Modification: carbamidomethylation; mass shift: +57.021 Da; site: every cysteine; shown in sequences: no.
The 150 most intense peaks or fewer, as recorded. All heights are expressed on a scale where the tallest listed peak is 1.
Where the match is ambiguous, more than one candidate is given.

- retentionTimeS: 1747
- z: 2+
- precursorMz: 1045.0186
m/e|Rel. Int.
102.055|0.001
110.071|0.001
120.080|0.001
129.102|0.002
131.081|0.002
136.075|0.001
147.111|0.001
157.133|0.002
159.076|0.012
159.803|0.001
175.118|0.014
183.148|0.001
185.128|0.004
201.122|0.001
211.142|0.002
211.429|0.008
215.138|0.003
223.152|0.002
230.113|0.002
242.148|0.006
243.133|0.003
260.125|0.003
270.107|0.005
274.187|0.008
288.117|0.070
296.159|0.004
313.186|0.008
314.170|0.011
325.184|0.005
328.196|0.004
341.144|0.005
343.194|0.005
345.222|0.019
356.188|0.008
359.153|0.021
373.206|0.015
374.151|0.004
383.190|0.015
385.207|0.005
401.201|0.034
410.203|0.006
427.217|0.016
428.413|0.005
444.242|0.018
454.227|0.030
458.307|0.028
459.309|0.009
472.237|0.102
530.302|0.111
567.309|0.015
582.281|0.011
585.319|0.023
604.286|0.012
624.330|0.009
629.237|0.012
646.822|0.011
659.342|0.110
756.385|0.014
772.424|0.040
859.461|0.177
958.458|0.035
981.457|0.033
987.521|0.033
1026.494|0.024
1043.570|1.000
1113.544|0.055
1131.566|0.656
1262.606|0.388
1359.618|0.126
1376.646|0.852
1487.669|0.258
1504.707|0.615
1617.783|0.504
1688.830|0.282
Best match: SAEIALQNMSGQSIEGQAVR
Estimated confidence: very high, 99%
Modifications: none | Mass error: -2.1 ppm | Explained intensity: 78% | Bond coverage: 16 of 19 | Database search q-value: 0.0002 | From protein: RRM domain-containing protein (PPAR00522_LOCUS2162, A0A7S0YE99) | Order not fixed by the main ion series: S1-A2, S10-G11, G16-Q17
Interpreted peaks:
1376.646: y13
1131.566: y11
1504.707: y14
1617.783: y15
1262.606: y12
1688.830: y16
1487.669: y14-NH3
859.461: y8
1359.618: y13-NH3
530.302: y5
659.342: y6
472.237: b5
288.117: b3
772.424: y7
958.458: b9
401.201: b4
987.521: y9
454.227: b5-H2O
585.319: b6
345.222: y3
444.242: a5
567.309: b6-H2O
373.206: a4
383.190: b4-H2O
175.118: y1
159.076: b2
314.170: int AEI
274.187: y2
313.186: int ALQ
356.188: int LQN
242.148: int LQ
385.207: int AEIA
270.107: b3-H2O
296.159: int AEI-H2O
328.196: y3-NH3
185.128: int IA
243.133: int EI
215.138: int EI-CO
260.125: a3
157.133: int IA-CO
131.081: a2
201.122: int SI
102.055: immonium E

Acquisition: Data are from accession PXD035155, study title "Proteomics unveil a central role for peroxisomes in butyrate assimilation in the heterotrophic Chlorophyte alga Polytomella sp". The material is from Polytomella sp. SAG 198.80. The sample: strain: SAG 198.80; material: cells; medium: HAP medium with acetate (1 gC/L); time: exponential growth phase. Digested with trypsin. Spectra were acquired on Q Exactive HF.